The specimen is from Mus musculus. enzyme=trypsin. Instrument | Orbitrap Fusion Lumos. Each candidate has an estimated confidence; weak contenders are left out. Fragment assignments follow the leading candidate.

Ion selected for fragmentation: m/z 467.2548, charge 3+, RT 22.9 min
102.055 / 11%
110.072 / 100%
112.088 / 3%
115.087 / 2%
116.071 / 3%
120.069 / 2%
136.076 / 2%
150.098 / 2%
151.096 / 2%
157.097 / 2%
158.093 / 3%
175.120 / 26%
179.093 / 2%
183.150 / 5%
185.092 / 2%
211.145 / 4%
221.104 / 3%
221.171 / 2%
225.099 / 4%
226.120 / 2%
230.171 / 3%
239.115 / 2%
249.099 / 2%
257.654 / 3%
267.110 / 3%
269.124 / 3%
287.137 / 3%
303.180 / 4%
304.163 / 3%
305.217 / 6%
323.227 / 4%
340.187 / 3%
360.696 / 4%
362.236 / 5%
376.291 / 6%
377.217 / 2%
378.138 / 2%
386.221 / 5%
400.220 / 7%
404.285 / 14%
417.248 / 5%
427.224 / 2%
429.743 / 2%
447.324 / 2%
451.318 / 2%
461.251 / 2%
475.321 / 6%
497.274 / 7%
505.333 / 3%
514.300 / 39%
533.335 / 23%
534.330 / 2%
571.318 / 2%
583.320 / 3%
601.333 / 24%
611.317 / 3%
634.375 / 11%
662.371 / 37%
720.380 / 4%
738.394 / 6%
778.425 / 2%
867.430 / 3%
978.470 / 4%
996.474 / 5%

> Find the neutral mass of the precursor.
1398.743 Da. Working: subtract the proton mass 1.00728 from the m/z, then multiply by 3.

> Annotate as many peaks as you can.
102.055: imm(E); 110.072: imm(H); 112.088: imm(R-NH3); 157.097: int(SP-CO); 158.093: y1-NH3+; 175.120: y1+; 183.150: int(PL-CO); 185.092: int(SP); 211.145: int(PL); 225.099: int(HS); 239.115: int(EH-CO); 249.099: int(EH-H2O); 257.654: y4++; 267.110: int(EH); 287.137: y2-NH3+; 304.163: y2+; 305.217: intact tag; 340.187: int(PLE); 360.696: y6-H2O++; 376.291: a1+; 400.220: b4++; 404.285: b1+; 417.248: y3+; 427.224: int(SPLE); 461.251: p-H2O+++; 497.274: y4-NH3+; 505.333: a2+; 514.300: y4+; 583.320: y5-H2O+; 601.333: y5+; 634.375: a3+; 662.371: b3+; 720.380: y6-H2O+; 738.394: y6+; 867.430: y7+; 978.470: y8-H2O+; 996.474: y8+

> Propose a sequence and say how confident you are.
(+304.21)-VEEHSPLER
Assignment confidence: very high, 99%

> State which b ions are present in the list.
b1, b3 and b4.